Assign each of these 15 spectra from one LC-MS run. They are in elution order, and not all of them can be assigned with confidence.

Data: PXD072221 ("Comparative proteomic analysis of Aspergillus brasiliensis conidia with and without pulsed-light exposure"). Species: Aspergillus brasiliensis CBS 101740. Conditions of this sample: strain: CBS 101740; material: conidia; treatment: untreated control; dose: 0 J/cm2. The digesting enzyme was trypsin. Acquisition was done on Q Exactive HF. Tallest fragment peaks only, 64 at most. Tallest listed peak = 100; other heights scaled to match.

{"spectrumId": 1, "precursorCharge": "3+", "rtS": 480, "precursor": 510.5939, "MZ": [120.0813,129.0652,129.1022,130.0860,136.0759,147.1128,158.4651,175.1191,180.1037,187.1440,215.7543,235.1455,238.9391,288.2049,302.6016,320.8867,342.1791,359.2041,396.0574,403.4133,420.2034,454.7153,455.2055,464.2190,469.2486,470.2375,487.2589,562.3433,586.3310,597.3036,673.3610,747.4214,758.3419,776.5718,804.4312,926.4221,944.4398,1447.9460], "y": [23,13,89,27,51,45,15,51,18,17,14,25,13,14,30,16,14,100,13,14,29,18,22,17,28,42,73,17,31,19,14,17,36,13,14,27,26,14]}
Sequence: QIRDTENSVQPSR
Estimated confidence: 90%
Also possible: n/a
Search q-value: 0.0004 | From protein: Sphingolipid long chain base-responsive protein LSP1 (ASPBRDRAFT_25232, A0A1L9V0Y8) | Measured neutral mass: 1528.760 Da
Interpreted peaks: y1 175.12; y3^2 180.10; y3-NH3 342.18; y3 359.20; b7-H2O^2 420.20; b8-NH3^2 464.22; y4-H2O 469.25; y4-NH3 470.24; y4 487.26; y5 586.33; b5-NH3 597.30; y6 673.36; b8-H2O 926.42; b8 944.44

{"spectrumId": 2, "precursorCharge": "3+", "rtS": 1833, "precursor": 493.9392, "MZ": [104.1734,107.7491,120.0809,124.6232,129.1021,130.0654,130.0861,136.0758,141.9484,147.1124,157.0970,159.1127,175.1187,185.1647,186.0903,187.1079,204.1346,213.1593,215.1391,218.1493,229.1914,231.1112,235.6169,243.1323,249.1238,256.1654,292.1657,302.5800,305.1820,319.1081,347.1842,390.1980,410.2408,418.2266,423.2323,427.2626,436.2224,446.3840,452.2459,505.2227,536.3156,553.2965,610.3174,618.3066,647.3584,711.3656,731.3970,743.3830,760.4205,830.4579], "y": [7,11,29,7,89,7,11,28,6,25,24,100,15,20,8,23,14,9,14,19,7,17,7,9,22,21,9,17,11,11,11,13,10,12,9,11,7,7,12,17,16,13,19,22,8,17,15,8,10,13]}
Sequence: SVELYKQTIAEAK
Estimated confidence: 90%
Also possible: n/a
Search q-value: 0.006 | From protein: Phosphoglycerate kinase (ASPBRDRAFT_121608, A0A1L9UQT3) | Measured neutral mass: 1478.796 Da
Interpreted peaks: y1-H2O 129.10; y1-NH3 130.09; Imm-Y 136.08; y1 147.11; a2 159.11; b2 187.11; y2 218.15; y4 418.23; y11^2 647.36; y7-NH3 743.38; y7 760.42

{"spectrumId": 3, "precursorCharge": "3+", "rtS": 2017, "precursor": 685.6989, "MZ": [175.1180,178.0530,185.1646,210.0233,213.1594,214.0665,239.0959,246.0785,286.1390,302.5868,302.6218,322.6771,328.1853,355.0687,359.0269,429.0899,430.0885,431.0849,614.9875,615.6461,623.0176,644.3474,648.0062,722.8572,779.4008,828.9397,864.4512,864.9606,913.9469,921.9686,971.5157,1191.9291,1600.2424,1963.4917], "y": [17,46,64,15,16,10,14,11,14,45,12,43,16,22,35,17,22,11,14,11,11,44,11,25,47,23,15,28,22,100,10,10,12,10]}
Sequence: LVDAVLNKNESLDPESRR
Estimated confidence: 90%
Also possible: n/a
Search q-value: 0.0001 | From protein: Peptidase M3A/M3B catalytic domain-containing protein (ASPBRDRAFT_54188, A0A1L9UL03) | Measured neutral mass: 2054.075 Da
Interpreted peaks: y1 175.12; a2 185.16; b2 213.16; internal VDA 286.14; y5^2 322.68; b3 328.19; y5 644.35; y17^3 648.01; y12^2 722.86; y13^2 779.40; y14^2 828.94; y15^2 864.45; y15^2 isotope 864.96; y16^2 921.97; y17^2 971.52

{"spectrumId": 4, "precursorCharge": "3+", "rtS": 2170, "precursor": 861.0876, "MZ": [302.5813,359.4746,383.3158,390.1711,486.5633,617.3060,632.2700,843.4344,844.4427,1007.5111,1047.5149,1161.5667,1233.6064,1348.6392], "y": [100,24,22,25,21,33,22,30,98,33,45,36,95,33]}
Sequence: YPGPSYAQIQKDPEYPESVREK
Estimated confidence: 60%
Also possible: something else (40%)
Measured neutral mass: 2580.241 Da
Interpreted peaks: b11^2 617.31; y7 844.44; y8 1007.51; b11 1233.61; b12 1348.64

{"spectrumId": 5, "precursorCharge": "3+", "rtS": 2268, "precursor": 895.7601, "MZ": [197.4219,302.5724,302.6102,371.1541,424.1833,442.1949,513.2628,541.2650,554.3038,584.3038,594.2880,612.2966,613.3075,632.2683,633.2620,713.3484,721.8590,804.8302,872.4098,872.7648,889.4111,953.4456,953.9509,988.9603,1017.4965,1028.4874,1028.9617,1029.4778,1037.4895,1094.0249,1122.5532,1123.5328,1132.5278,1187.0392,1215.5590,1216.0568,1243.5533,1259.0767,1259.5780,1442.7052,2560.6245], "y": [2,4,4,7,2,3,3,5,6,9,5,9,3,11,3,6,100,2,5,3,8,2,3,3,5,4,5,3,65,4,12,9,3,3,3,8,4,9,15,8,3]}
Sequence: APSGEGLPAQGYDPGRDTYQAPPANR
Estimated confidence: 90%
Also possible: n/a
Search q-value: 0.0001 | From protein: Aconitate hydratase, mitochondrial (ASPBRDRAFT_40905, A0A1L9UNG2) | Measured neutral mass: 2684.258 Da
Interpreted peaks: internal PSGE 371.15; b5-H2O 424.18; b5 442.19; y5 554.30; a7 584.30; b7-H2O 594.29; b7 612.30; internal PAQGYD 632.27; y13-NH3^2 713.35; y13^2 721.86; y16^2 889.41; y17^2 953.45; y17^2 isotope 953.95; y18^2 988.96; y9 1017.50; y19-H2O^2 1028.49; y19-NH3^2 1028.96; y19^2 1037.49; y20^2 1094.02; y21^2 1122.55; y10 1132.53; y23^2 1215.56; y23^2 isotope 1216.06; b13 1243.55; y24^2 1259.08; y24^2 isotope 1259.58; y13 1442.71

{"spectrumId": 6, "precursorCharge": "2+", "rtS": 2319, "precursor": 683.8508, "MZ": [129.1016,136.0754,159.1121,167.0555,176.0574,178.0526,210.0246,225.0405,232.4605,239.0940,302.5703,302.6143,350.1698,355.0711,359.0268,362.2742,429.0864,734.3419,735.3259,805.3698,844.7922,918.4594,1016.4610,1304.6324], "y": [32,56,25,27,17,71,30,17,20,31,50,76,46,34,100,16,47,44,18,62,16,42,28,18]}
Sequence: SVYVLAASTDQGR
Estimated confidence: 90%
Also possible: n/a
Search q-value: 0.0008 | From protein: Alanine--tRNA ligase (ALA1, A0A1L9UII1) | Measured neutral mass: 1365.687 Da
Interpreted peaks: Imm-Y 136.08; a2 159.11; b3 350.17; y7 734.34; y8 805.37; y9 918.46

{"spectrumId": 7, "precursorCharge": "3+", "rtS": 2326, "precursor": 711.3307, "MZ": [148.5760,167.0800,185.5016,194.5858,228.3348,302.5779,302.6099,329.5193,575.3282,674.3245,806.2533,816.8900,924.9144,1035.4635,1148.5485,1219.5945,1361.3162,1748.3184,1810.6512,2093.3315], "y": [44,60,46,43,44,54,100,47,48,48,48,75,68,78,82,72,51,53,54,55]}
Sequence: EGPSEADVGAALESEDSGAGRK
Estimated confidence: 90%
Also possible: n/a
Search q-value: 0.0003 | From protein: NADH-quinone oxidoreductase subunit D domain-containing protein (ASPBRDRAFT_116210, A0A1L9UXA8) | Measured neutral mass: 2130.970 Da
Interpreted peaks: y6 575.33; y14^2 674.32; y17^2 816.89; y10 1035.46; y11 1148.55; y12 1219.59

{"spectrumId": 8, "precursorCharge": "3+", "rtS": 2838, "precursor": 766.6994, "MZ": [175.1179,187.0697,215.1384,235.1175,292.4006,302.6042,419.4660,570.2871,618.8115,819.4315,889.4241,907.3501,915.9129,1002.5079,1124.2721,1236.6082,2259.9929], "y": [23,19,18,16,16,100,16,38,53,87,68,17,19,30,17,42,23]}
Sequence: ADGSGNNFLWPHIGAAGSHYAR
Estimated confidence: 90%
Also possible: n/a
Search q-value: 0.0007 | From protein: linoleate 8R-lipoxygenase (ASPBRDRAFT_127895, A0A1L9UH05) | Measured neutral mass: 2297.076 Da
Interpreted peaks: y1 175.12; b2 187.07; internal PH 235.12; y11^2 570.29; y12^2 618.81; y9 889.42; y10 1002.51; y12 1236.61

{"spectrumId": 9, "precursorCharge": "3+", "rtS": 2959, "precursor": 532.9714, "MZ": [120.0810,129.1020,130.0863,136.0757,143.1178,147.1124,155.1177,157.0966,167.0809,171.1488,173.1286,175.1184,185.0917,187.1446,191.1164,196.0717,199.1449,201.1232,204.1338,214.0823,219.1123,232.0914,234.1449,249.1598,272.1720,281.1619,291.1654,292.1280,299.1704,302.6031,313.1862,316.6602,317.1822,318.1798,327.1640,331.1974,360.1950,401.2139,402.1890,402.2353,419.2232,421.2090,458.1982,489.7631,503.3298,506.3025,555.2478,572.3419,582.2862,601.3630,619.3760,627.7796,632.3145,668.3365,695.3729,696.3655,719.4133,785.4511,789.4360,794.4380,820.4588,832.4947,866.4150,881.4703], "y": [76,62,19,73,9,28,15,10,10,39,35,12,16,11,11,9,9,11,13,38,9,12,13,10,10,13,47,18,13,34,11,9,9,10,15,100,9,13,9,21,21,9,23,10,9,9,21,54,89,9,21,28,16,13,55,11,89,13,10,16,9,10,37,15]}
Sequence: LKYTIPSVIYQSGK
Estimated confidence: 99%
Also possible: n/a
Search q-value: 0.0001 | From protein: Uncharacterized protein (ASPBRDRAFT_193969, A0A1L9UUE7) | Measured neutral mass: 1595.892 Da
Interpreted peaks: y1-H2O 129.10; y1-NH3 130.09; Imm-Y 136.08; y1 147.11; y2 204.13; y3 291.17; y4-H2O 401.21; b7^2 402.24; y4 419.22; y9^2 489.76; y5 582.29; b5-H2O 601.36; b5 619.38; y6 695.37; b7-H2O 785.45; y7 794.44; y8 881.47

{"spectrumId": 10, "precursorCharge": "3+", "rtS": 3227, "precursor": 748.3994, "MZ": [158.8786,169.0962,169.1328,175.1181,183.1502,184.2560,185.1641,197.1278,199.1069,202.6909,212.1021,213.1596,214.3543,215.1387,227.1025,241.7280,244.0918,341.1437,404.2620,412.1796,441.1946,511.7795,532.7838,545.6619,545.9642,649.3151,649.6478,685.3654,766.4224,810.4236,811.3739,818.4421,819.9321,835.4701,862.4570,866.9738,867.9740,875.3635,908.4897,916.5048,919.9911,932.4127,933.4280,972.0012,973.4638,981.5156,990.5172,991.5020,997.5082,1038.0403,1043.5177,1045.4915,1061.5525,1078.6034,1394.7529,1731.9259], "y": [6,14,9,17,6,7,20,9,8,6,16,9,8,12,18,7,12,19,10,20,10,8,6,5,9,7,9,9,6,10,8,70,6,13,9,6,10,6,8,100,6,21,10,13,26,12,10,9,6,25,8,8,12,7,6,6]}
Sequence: APNEPVPFIAEKDLEVYRR
Estimated confidence: 90%
Also possible: n/a
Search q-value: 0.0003 | From protein: Dipeptidyl peptidase 3 (ASPBRDRAFT_44409, A0A1L9UIK4) | Measured neutral mass: 2242.176 Da
Interpreted peaks: b2 169.10; y1 175.12; internal PNE 341.14; b4 412.18; y13^2 818.44; y6 835.47; y14^2 867.97; y15^2 916.50; y17^2 1038.04; y8 1078.60

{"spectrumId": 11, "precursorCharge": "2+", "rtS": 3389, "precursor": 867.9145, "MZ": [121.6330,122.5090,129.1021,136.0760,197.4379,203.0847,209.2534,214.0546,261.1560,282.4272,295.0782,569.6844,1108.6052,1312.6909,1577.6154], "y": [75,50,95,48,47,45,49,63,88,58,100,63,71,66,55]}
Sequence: M(+15.99)M(+15.99)QGFGVNTYSLINK
Estimated confidence: 90%
Also possible: n/a
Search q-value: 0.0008 | From protein: Catalase (ASPBRDRAFT_130627, A0A1L9UD77) | Measured neutral mass: 1733.814 Da
Interpreted peaks: y1-H2O 129.10; Imm-Y 136.08; y2 261.16; b2 295.08; y10 1108.61; y12 1312.69

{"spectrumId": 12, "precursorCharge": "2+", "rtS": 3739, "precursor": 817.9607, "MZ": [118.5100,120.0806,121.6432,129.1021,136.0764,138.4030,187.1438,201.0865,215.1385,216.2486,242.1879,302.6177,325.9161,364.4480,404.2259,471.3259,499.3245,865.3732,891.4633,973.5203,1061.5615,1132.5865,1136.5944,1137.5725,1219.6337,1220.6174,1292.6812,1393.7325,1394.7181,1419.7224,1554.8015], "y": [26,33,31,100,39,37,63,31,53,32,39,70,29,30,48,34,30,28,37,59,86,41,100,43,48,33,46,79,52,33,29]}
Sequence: KLTGVYLDVLESAAR
Estimated confidence: 90%
Also possible: n/a
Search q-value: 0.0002 | From protein: Fatty acid synthase subunit alpha (ASPBRDRAFT_205359, A0A1L9UUG5) | Measured neutral mass: 1633.907 Da
Interpreted peaks: Imm-Y 136.08; b2 242.19; y4 404.23; a5 471.33; b5 499.32; y10 1136.59; y12 1292.68; y13 1393.73

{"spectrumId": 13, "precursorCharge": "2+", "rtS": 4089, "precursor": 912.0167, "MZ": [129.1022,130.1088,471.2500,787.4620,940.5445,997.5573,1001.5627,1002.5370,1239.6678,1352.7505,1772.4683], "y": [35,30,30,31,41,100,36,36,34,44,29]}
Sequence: GSNIVIEIGPSATLAGPVK
Estimated confidence: 90%
Also possible: n/a
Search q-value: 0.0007 | From protein: Carrier domain-containing protein (ASPBRDRAFT_145702, A0A1L9UYG6) | Measured neutral mass: 1822.019 Da
Interpreted peaks: y1-H2O 129.10; b5 471.25; y10 940.54; y11 997.56; b13 1239.67; b14 1352.75

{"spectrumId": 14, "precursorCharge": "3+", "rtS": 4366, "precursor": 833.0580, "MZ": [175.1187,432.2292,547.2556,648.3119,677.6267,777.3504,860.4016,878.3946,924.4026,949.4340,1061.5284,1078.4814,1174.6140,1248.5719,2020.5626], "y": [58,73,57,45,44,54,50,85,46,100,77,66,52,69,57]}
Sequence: GSQVLFSPM(+15.99)GGATGLEATETDWAR
Estimated confidence: 90%
Also possible: n/a
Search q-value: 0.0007 | From protein: ATP-dependent 6-phosphofructokinase (ASPBRDRAFT_58280, A0A1L9U9F6) | Measured neutral mass: 2496.152 Da
Interpreted peaks: y1 175.12; y3 432.23; y4 547.26; y5 648.31; y6 777.35; y7-H2O 860.40; y7 878.39; y18-H2O^2 924.40; y8 949.43; y9 1078.48; y11 1248.57

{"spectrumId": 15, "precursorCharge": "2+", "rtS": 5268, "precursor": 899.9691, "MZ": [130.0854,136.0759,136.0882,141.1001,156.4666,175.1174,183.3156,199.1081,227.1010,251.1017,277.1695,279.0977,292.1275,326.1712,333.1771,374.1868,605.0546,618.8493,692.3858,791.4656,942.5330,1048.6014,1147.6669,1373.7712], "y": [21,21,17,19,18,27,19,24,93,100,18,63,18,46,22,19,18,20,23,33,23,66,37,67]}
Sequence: DYFPEVSGIVFLVDAK
Estimated confidence: 90%
Also possible: n/a
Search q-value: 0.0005 | From protein: Small COPII coat GTPase SAR1 (ASPBRDRAFT_120567, A0A1L9UTL6) | Measured neutral mass: 1797.924 Da
Interpreted peaks: y1-NH3 130.09; Imm-Y 136.08; internal PE-CO 199.11; internal PE 227.10; a2 251.10; b2 279.10; internal PEV 326.17; y3 333.18; y7 791.47; y10 1048.60; y11 1147.67; y13 1373.77